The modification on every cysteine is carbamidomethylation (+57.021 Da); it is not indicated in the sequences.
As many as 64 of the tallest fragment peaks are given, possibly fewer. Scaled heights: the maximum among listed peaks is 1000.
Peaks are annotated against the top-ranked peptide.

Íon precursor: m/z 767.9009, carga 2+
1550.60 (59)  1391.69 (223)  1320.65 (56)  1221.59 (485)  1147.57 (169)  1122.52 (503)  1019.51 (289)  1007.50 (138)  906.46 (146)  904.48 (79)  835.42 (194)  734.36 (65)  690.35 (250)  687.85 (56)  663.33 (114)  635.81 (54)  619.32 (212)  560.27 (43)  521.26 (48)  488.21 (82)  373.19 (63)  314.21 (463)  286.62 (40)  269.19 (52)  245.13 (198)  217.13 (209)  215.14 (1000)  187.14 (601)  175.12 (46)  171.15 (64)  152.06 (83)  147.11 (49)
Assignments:
* 147.11 = y1
* 187.14 = a2
* 215.14 = b2
* 314.21 = b3
* 521.26 = y5
* 663.33 = y7
* 734.36 = y8
* 835.42 = y9
* 906.46 = y10
* 1007.50 = y11
* 1122.52 = y12
* 1221.59 = y13
* 1320.65 = y14
Call: TLVVDTATAAATSGEK (confidence 99%)
Mods: none; Theoretical neutral mass: 1533.7886 Da; Cleavages seen: 10 of 15; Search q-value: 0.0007; Protein match: Ubiquitin-like protein 1-ribosomal protein eS31 fusion protein (rps-27A, P37165); Protein positions: 141-156; Taxon: Caenorhabditis elegans; Cleavage: one end was not made by the enzyme; Order not fixed by the main ion series: T1-L2, T12-E15

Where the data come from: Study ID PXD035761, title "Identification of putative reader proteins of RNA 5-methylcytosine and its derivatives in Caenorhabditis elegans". Material from Caenorhabditis elegans was analysed. Whole-worm lysate pulldown with biotinylated modified RNA baits; TCEP reduction, iodoacetamide alkylation, Lys-C/trypsin digestion, C18 desalting; nano RP-LC (50 cm EASY-Spray C18, 4 h gradient) on Q Exactive, DDA top-15 HCD; MaxQuant, iBAQ. Conditions of this sample: material: whole worm lysate, RNA bait pulldown; time: gravid adult; medium: NGM plates with E. coli HB101. The sample was digested using trypsin. Data were collected on Q Exactive. Peaks come from MaxQuant's processed lists, in which most multiply charged fragments are given as 1+.